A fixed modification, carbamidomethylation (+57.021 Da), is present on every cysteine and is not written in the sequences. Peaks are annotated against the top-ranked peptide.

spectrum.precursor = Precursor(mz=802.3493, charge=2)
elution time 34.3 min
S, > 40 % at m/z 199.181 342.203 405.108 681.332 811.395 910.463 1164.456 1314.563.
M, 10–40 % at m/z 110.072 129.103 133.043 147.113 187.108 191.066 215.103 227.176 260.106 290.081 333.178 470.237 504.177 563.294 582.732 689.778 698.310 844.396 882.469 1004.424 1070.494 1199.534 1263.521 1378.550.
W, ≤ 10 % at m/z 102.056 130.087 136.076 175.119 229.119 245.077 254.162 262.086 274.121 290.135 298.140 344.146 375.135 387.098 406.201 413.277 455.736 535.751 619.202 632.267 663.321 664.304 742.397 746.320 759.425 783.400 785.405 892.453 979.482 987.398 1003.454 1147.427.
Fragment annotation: y2 191.07 | y3 290.14 | b2 254.16 | b6 698.31 | b7 811.40 | b7^2+ 406.20 | b8 910.46 | b8^2+ 455.74 | b9 1070.49 | b9^2+ 535.75 | b10 1199.53 | b11 1314.56 | b8-H2O 892.45 | a7 783.40 | a8 882.47 | internal EIV 342.20 | internal EDV 344.15 | internal CED-H2O 387.10 | internal CED 405.11 | internal VCED 504.18 | immonium E 102.06 | immonium C(cam) 133.04
Top hit: RPGEEEIVCEDVDG [99%]
Modified residues: only the fixed ones
Calculated mass: 1602.6832 Da
Explained intensity: 49%
Backbone bonds with an ion: 8 of 13
Protein match: Filamin-A-like (LOC116305872, A0A6P8IWE9)
Cleavage: one end was not made by the enzyme
Order not shown by the fragments: R1-P2, G3-E6, D13-G14

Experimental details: Sample species: Actinia fragacea. The sample: extract: SDT buffer protein extract, trypsin digest. Protein cleavage by trypsin. Which instrument and fragmentation? Q Exactive HF and HCD.